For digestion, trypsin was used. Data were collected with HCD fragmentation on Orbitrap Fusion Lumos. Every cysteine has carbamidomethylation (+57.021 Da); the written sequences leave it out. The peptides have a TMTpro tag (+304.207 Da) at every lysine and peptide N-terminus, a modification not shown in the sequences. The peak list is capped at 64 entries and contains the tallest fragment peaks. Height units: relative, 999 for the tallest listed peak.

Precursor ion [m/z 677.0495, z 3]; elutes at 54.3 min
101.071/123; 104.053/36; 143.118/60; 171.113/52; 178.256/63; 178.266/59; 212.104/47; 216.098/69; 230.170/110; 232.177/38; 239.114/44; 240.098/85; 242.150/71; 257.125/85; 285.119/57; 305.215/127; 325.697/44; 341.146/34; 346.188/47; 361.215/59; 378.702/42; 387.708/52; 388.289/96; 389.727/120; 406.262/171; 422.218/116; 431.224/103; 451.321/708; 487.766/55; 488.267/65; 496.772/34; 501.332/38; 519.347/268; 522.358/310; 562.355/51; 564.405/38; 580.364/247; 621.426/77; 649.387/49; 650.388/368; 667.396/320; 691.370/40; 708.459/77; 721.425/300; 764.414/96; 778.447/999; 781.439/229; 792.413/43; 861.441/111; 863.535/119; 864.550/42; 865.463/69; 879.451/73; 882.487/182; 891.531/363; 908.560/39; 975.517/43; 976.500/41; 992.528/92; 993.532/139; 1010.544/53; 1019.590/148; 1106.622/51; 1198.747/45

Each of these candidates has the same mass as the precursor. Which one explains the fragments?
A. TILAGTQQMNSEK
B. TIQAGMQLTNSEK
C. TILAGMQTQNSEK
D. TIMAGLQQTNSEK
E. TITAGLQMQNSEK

The answer is D. Series b and y, matched ions: 6 for A, 7 for B, 9 for C, 13 for D and 6 for E.

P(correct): 99%
Fragment matches:
- 101.071: immonium Q
- 104.053: immonium M
- 143.118: GL-28 internal
- 171.113: GL internal
- 216.098: TN internal
- 242.150: LQ internal
- 257.125: QQ internal
- 305.215: cleaved tag
- 406.262: b1
- 451.321: y1
- 496.772: y6-18^2+
- 501.332: b2-18
- 519.347: b2
- 562.355: y2-18
- 580.364: y2
- 649.387: y3-18
- 650.388: b3
- 667.396: y3
- 721.425: b4
- 764.414: y4-17
- 778.447: b5
- 781.439: y4
- 863.535: a6
- 865.463: y5-17
- 882.487: y5
- 891.531: b6
- 992.528: y6-18
- 1010.544: y6
- 1019.590: b7
Looks chimeric with: GNNTTSLLSQSVAK/3 at m/z 676.73, with y2 522.358, y3 621.426, b4 691.370, y4 708.459, b5 792.413, b6 879.451